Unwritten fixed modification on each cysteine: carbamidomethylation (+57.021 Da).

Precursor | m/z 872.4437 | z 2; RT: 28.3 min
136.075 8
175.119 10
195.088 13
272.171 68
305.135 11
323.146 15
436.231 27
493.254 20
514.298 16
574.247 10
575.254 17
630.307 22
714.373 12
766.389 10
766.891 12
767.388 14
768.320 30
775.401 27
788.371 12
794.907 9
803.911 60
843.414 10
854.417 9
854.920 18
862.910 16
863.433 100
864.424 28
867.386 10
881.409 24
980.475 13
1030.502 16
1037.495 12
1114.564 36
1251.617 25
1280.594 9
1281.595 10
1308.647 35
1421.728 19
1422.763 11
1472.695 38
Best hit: HGQLGHGTLEAELEPR [secure]
Modifications: none; Monoisotopic mass: 1742.8700 Da; Error: +1.6 ppm; Share of listed intensity explained: 74%; Residues the ladder does not order: G7-T8, A11-E12, L13-E14
Labelled peaks: y(1) +R at 175.119; y(2) +P at 272.171; y(4) +LE at 514.298; y(6) +AE at 714.373; y(7) +E at 843.414; y(10) +GTL at 1114.564; y(11) +H at 1251.617; y(12) +G at 1308.647; y(13) +L at 1421.728; y(14)^2+ +Q at 775.401; y(15)^2+ +G at 803.911; b(2) +HG at 195.088; b(3) +Q at 323.146; b(4) +L at 436.231; b(5) +G at 493.254; b(6) +H at 630.307; b(8) +GT at 788.371; b(10) +LE at 1030.502; b(14) at 1472.695; y(14)-H2O^2+ at 766.389; y(14)-NH3^2+ at 766.891; y(15)-H2O^2+ at 794.907; b(3)-H2O at 305.135; precursor-H2O^2+ at 863.433; y(14)-NH3^2+ isotope at 767.388

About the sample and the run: These are HCD spectra. Material: synthetic peptides.